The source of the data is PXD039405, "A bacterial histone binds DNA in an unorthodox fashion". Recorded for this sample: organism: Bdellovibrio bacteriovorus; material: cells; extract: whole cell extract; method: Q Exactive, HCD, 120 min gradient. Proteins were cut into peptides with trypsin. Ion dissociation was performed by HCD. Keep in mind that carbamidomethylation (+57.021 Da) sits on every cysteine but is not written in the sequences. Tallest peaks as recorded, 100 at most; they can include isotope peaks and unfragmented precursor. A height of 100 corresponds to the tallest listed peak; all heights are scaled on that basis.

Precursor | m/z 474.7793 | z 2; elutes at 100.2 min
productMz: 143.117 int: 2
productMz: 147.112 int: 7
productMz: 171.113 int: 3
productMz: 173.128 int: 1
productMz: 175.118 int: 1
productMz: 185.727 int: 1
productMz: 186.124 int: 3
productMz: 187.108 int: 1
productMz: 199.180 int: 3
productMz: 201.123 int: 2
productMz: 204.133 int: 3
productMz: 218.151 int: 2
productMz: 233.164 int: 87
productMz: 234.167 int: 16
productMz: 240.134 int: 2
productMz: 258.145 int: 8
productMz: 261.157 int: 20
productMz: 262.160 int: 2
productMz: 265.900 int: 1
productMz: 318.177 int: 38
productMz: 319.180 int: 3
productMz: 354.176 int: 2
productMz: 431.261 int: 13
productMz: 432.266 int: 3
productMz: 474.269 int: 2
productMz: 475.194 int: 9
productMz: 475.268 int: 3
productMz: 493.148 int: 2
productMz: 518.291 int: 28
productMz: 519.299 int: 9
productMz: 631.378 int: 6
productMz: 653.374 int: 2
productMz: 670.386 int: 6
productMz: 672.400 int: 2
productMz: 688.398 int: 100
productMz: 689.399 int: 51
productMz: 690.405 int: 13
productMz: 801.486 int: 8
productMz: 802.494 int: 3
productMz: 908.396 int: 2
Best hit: FIGLSLGGGK [very strong]
Modified residues: none; Precursor error: +0.0 ppm; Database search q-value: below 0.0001; Organism: Bdellovibrio bacteriovorus; Observed mass: 947.544 Da
Peak annotations:
IG-CO internal: 143.117
y1: 147.112
IG internal: 171.113
LS-CO internal: 173.128
y2-H2O: 186.124
y2-NH3: 187.108
LS internal: 201.123
y2: 204.133
a2: 233.164
a2 iso1: 234.167
GLS-H2O internal: 240.134
GLS internal: 258.145
b2: 261.157
b2 iso1: 262.160
b3: 318.177
b3 iso1: 319.180
b4: 431.261
b4 iso1: 432.266
b5: 518.291
b6: 631.378
b7-H2O: 670.386
b7: 688.398
b7 iso1: 689.399
b7 iso2: 690.405
y9: 801.486
y9 iso1: 802.494